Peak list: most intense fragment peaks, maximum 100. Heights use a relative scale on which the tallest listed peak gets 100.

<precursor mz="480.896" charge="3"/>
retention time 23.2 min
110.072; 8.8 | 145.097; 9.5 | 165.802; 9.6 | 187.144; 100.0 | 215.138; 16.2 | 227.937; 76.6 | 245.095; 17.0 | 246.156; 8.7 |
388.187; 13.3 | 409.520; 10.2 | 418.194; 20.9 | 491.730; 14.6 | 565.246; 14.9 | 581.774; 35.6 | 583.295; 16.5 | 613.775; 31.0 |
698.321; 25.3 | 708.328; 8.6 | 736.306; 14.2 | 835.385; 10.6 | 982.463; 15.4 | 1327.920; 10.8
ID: TLPM[Oxidation]FHDEAHAR
Assignment confidence: 0.99
Modified residues: oxidation on M4; Theoretical neutral mass: 1439.6616 Da; Matched intensity: 71%; Bond coverage: 7 of 11; Protein: 60 kDa lysophospholipase (Aspg, A0AAX6NTW9); Protein positions: 41-52; Species: Heterocephalus glaber; Measured neutral mass: 1439.666 Da; Stretches of unproven order: T1-L2, E8-H10, A11-R12
Assignments: 110.072 = immonium H; 187.144 = a2; 215.138 = b2; 245.095 = internal-PM[Oxidation]; 246.156 = y2; 409.520 = y10(3+); 418.194 = y7(2+); 491.730 = y8(2+); 565.246 = y9(2+); 581.774 = y10-CH4SO(2+); 583.295 = y5; 613.775 = y10(2+); 698.321 = y6; 835.385 = y7; 982.463 = y8

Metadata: The study's record names Mus musculus and Heterocephalus glaber. Recorded for this sample: extract: in-gel tryptic digest. Digestion enzyme: trypsin. Precursors were fragmented using HCD; instrument: Orbitrap Exploris 480.